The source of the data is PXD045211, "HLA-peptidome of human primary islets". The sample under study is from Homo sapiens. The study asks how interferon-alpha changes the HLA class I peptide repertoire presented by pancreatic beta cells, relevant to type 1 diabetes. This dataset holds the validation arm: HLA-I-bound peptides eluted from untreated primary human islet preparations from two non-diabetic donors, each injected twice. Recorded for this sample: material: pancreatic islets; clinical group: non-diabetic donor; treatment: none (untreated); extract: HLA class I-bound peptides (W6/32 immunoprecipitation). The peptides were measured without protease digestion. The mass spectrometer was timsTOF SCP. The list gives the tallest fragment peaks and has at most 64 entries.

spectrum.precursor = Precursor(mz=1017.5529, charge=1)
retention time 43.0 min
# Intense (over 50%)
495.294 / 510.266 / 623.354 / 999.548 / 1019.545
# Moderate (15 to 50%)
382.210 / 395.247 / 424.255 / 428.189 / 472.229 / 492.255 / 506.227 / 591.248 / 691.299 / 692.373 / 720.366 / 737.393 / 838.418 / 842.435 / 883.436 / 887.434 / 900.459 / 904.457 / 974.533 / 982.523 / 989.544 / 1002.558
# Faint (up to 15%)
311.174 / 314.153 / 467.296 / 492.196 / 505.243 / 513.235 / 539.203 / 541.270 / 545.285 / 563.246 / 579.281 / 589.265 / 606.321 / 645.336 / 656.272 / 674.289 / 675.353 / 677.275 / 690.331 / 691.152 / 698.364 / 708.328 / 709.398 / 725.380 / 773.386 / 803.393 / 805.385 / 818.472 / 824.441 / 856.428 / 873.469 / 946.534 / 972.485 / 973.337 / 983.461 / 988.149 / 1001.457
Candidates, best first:
  LPVNAQNYV, 99%
PTMs: none
Elemental formula: C46H72N12O14
Mass error: +16.2 ppm
Cleavages seen: 7 of 8
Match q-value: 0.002
Protein: Adenylosuccinate synthetase isozyme 2 (ADSS2, P30520)
Neutral mass: 1016.546 Da
Order not fixed by the main ion series: P2-V3
Peak identities: 311.174 is internal PVN, 382.210 is internal PVNA, 424.255 is b4, 428.189 is internal NAQN, 467.296 is a5, 495.294 is b5, 505.243 is y4-H2O, 506.227 is y4-NH3, 510.266 is internal PVNAQ, 606.321 is b6-NH3, 623.354 is b6, 691.299 is y6-NH3, 708.328 is y6, 709.398 is a7, 720.366 is b7-NH3, 737.393 is b7, 883.436 is b8-NH3, 887.434 is y8-NH3, 900.459 is b8, 904.457 is y8